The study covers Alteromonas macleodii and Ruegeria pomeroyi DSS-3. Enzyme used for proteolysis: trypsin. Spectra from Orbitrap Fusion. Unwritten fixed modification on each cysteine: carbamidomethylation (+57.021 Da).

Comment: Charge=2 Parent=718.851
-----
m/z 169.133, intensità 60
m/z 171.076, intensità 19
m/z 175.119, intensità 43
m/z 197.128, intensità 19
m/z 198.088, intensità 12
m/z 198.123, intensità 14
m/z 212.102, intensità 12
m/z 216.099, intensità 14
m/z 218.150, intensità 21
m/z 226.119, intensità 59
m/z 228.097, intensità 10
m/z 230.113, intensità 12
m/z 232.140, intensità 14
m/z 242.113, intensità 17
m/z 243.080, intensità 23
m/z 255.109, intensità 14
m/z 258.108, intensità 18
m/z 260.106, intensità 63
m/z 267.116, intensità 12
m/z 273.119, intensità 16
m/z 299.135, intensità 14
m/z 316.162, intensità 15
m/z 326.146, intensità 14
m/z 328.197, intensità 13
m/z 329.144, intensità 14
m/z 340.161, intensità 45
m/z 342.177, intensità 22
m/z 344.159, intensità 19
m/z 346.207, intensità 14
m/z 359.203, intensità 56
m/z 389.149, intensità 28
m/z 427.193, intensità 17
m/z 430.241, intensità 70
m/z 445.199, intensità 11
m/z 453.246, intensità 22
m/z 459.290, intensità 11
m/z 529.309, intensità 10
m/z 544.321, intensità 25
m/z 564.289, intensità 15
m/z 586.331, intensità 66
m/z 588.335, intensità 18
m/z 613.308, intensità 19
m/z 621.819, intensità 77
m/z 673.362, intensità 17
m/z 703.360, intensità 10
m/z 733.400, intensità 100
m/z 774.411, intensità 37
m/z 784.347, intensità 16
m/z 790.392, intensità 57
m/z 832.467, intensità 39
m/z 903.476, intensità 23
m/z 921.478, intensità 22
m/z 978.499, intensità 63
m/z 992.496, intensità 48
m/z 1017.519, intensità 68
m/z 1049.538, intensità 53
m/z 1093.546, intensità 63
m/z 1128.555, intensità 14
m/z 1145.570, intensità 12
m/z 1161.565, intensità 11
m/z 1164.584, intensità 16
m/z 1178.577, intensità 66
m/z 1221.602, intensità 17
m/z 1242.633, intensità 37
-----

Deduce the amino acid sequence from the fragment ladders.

For precursor m/z 718.851 and charge 2+: neutral mass 1435.687 Da.

y ions: C-terminus first, starting mass water plus a proton (19.018):
y1 175.119: +156.101 = R
y3 359.203: +184.084 = a mass that would fit P + S
y4 430.241: +71.038 = A
y5 529.309: +99.068 = V
y6 586.331: +57.022 = G
y7 733.400: +147.069 = F
y8 832.467: +99.067 = V
y9 992.496: +160.029 = C(+57.02)
y10 1093.546: +101.050 = T
y11 1164.584: +71.038 = A
y12 1221.602: +57.018 = G
From: last y ion; to: whole peptide (MH+); difference: 215.09 = a mass that would fit N + T, or Q + S

From the N-terminus, the b series, with one proton (1.007) as its origin:
b ion 216.099: +215.092 = a mass that would fit N + T, or Q + S
b ion 273.119: +57.020 = G
b ion 344.159: +71.040 = A
b ion 445.199: +101.040 = T

From these steps alone: <gap 215.092>GATCVFGVA<gap 184.084>R.

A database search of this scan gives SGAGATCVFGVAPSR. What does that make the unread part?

The gap of 215.092 is SGA, calculated 215.091.
The gap of 184.084 is PS, calculated 184.085.
The peptide's calculated mass is 1435.688 Da.

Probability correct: 99%
Annotation: 733.40 (y7), 430.24 (y4), 586.33 (y6), 1093.55 (y10), 359.20 (y3), 992.50 (y9), 175.12 (y1), 832.47 (y8), 342.18 (y3-17), 344.16 (b5), 1221.60 (y12), 427.19 (b6-18), 273.12 (b4), 1164.58 (y11), 316.16 (a5), 326.15 (b5-18), 255.11 (b4-18), 216.10 (b3), 198.09 (b3-18), 212.10 (int GAT-18), 230.11 (int GAT), 445.20 (b6), 529.31 (y5)
Probably co-isolated: MQEAGFTEAQIGR [z=2] - 232.14 (y2), 260.11 (b2), 389.15 (b3), 544.32 (y5), 673.36 (y6), 774.41 (y7), 921.48 (y8), 978.50 (y9), 1049.54 (y10), 1178.58 (y11)